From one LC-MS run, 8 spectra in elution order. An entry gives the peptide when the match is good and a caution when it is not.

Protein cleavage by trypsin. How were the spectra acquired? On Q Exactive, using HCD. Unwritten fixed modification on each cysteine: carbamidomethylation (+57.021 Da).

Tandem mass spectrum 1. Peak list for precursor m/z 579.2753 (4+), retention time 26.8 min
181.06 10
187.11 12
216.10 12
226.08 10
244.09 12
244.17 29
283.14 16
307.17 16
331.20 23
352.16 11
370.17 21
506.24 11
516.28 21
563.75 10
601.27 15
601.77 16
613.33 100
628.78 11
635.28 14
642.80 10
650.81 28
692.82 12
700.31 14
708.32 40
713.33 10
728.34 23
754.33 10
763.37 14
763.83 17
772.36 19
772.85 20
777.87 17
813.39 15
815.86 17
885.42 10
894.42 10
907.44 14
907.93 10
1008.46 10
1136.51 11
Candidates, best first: unknown

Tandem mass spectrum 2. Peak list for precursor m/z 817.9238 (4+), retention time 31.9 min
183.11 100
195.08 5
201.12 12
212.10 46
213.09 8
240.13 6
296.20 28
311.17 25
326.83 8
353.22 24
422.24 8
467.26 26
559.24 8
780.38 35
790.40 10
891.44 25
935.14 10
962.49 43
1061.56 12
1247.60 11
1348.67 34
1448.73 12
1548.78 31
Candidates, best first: {"(+26.02)-VGLGNPNVQTTVDGDKVTVTGEVATQEEKEK": "40%"}
Fragment annotation:
183.11 100 b2
195.08 5 unknown
201.12 12 internal-TV
212.10 46 internal-NP
213.09 8 unknown
240.13 6 unknown
296.20 28 b3
311.17 25 internal-PNV
326.83 8 unknown
353.22 24 b4
422.24 8 unknown
467.26 26 b5
559.24 8 unknown
780.38 35 unknown
790.40 10 y6
891.44 25 y7
935.14 10 unknown
962.49 43 y8
1061.56 12 y9
1247.60 11 y11
1348.67 34 y12
1448.73 12 unknown
1548.78 31 y14

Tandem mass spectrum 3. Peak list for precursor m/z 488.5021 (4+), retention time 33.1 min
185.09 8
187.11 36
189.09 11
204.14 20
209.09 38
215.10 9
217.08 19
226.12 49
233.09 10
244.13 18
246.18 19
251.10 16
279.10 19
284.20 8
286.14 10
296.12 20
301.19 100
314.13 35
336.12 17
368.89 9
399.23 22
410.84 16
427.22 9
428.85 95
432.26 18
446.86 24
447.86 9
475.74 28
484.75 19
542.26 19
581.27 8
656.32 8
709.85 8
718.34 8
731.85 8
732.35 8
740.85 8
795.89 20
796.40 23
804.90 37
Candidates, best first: {"VDKPSEIVDVGDKVWVK + a calcium ion in place of two protons (+37.947 Da) (site open)": "40%"}
Fragment annotation:
185.09 8 unknown
187.11 36 a2
189.09 11 unknown
204.14 20 unknown
209.09 38 unknown
215.10 9 b2
217.08 19 unknown
226.12 49 unknown
233.09 10 unknown
244.13 18 unknown
246.18 19 y2
251.10 16 unknown
279.10 19 unknown
284.20 8 unknown
286.14 10 unknown
296.12 20 internal-PSE-H2O
301.19 100 unknown
314.13 35 internal-PSE
336.12 17 unknown
368.89 9 unknown
399.23 22 unknown
410.84 16 unknown
427.22 9 internal-PSEI
428.85 95 unknown
432.26 18 y3
446.86 24 unknown
447.86 9 unknown
475.74 28 y8-H2O++
484.75 19 y8++
542.26 19 y9++
581.27 8 unknown
656.32 8 unknown
709.85 8 unknown
718.34 8 unknown
731.85 8 unknown
732.35 8 unknown
740.85 8 unknown
795.89 20 y14-H2O++
796.40 23 y14-H2O++ M+1
804.90 37 y14++

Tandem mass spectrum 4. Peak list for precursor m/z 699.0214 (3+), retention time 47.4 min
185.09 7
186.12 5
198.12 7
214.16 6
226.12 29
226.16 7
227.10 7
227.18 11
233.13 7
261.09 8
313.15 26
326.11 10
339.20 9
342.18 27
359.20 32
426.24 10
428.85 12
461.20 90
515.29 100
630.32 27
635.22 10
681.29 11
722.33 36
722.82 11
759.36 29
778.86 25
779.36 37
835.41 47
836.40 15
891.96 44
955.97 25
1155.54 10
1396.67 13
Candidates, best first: {"SPQLLIYNANSLEDGVPSR + a sodium ion in place of a proton (+21.982 Da) (site open)": "40%"}
Fragment annotation:
185.09 7 b2
186.12 5 unknown
198.12 7 internal-PQ-CO
214.16 6 unknown
226.12 29 internal-PQ
226.16 7 unknown
227.10 7 unknown
227.18 11 internal-LL
233.13 7 unknown
261.09 8 unknown
313.15 26 b3
326.11 10 unknown
339.20 9 internal-PQL
342.18 27 y3-NH3
359.20 32 y3
426.24 10 b4
428.85 12 unknown
461.20 90 unknown
515.29 100 y5
630.32 27 y6
635.22 10 unknown
681.29 11 unknown
722.33 36 y13++
722.82 11 unknown
759.36 29 unknown
778.86 25 y14++
779.36 37 y14++ M+1
835.41 47 y15++
836.40 15 unknown
891.96 44 y16++
955.97 25 y17++
1155.54 10 unknown
1396.67 13 unknown

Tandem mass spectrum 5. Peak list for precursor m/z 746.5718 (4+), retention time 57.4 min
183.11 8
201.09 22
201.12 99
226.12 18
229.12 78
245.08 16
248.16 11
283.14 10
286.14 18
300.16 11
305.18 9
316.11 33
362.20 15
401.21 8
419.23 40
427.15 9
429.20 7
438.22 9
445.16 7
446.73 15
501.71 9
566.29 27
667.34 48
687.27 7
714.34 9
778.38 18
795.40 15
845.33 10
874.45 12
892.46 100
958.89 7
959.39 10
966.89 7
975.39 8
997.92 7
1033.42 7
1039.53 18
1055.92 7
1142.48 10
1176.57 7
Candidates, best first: {"QPEDFGSYYCQHFWSTPWTFGGGTK": "90%"}
PTMs: only the fixed ones | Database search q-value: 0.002 | Order taken from the database: Q1-P2, E3-S15, T16-W18, T24-K25
Fragment annotation:
183.11 8 unknown
201.09 22 unknown
201.12 99 unknown
226.12 18 b2
229.12 78 unknown
245.08 16 unknown
248.16 11 y2
283.14 10 unknown
286.14 18 internal-STP
300.16 11 unknown
305.18 9 y3
316.11 33 unknown
362.20 15 y4
401.21 8 unknown
419.23 40 y5
427.15 9 unknown
429.20 7 unknown
438.22 9 unknown
445.16 7 unknown
446.73 15 unknown
501.71 9 unknown
566.29 27 y6
667.34 48 y7
687.27 7 unknown
714.34 9 unknown
778.38 18 unknown
795.40 15 unknown
845.33 10 unknown
874.45 12 unknown
892.46 100 unknown
958.89 7 unknown
959.39 10 unknown
966.89 7 b15++
975.39 8 unknown
997.92 7 unknown
1033.42 7 unknown
1039.53 18 unknown
1055.92 7 unknown
1142.48 10 unknown
1176.57 7 unknown

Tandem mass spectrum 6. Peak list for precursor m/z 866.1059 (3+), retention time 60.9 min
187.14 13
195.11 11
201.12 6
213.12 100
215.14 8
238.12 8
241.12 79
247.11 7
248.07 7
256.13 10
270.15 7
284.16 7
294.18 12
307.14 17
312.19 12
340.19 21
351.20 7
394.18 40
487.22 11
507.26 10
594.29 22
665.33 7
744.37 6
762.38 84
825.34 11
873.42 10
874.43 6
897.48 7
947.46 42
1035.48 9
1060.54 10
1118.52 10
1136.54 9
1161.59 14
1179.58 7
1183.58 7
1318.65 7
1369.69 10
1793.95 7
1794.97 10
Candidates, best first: {"DIELTQSPLTLSVTIGQPASISCK and a potassium ion in place of a proton (+37.956 Da), position not fixed by the fragments": "90%"}
Fragment annotation:
187.14 13 internal-LT-CO
195.11 11 unknown
201.12 6 internal-LS
213.12 100 unknown
215.14 8 internal-LT
238.12 8 internal-PAS-H2O
241.12 79 unknown
247.11 7 unknown
248.07 7 internal-SC
256.13 10 internal-PAS
270.15 7 unknown
284.16 7 unknown
294.18 12 internal-PLT-H2O
307.14 17 y2
312.19 12 internal-PLT
340.19 21 unknown
351.20 7 unknown
394.18 40 y3
487.22 11 unknown
507.26 10 y4
594.29 22 y5
665.33 7 y6
744.37 6 y7-H2O
762.38 84 y7
825.34 11 b7
873.42 10 y8-NH3
874.43 6 unknown
897.48 7 unknown
947.46 42 y9
1035.48 9 b9
1060.54 10 y10
1118.52 10 b10-H2O
1136.54 9 unknown
1161.59 14 y11
1179.58 7 unknown
1183.58 7 unknown
1318.65 7 unknown
1369.69 10 unknown
1793.95 7 unknown
1794.97 10 unknown

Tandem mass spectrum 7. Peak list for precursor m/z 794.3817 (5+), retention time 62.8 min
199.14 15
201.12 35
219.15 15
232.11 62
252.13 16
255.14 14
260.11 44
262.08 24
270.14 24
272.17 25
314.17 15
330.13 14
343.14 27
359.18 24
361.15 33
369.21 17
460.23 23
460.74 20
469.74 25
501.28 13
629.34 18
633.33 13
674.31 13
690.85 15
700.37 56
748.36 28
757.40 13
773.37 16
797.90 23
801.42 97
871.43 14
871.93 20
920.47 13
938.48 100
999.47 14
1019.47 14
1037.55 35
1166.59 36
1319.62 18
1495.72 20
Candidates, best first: {"VTCVVVDISKDDPEVQFSWFVDDVEVHTAQTQPR with a sodium ion in place of a proton (+21.982 Da); the site is not settled": "40%"}
Fragment annotation:
199.14 15 internal-VV
201.12 35 b2
219.15 15 unknown
232.11 62 internal-CV-CO
252.13 16 unknown
255.14 14 y2-NH3
260.11 44 internal-CV
262.08 24 internal-TC
270.14 24 unknown
272.17 25 y2
314.17 15 internal-VVD
330.13 14 internal-VDD
343.14 27 b3-H2O
359.18 24 internal-CVV
361.15 33 b3
369.21 17 unknown
460.23 23 b4
460.74 20 y8-H2O++
469.74 25 y8++
501.28 13 y4
629.34 18 y5
633.33 13 y11++
674.31 13 unknown
690.85 15 y12++
700.37 56 y6
748.36 28 y13++
757.40 13 unknown
773.37 16 unknown
797.90 23 y14++
801.42 97 y7
871.43 14 y15++
871.93 20 y15++ M+1
920.47 13 y8-H2O
938.48 100 y8
999.47 14 y17-NH3++
1019.47 14 unknown
1037.55 35 y9
1166.59 36 y10
1319.62 18 unknown
1495.72 20 y13

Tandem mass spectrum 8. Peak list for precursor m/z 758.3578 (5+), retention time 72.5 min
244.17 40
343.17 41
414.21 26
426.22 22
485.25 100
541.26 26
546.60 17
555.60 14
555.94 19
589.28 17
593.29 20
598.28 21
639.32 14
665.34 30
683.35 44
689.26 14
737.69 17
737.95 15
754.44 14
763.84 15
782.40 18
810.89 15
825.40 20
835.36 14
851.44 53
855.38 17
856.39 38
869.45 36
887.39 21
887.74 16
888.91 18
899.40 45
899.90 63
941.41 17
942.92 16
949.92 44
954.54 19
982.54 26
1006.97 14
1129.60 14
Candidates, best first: unidentified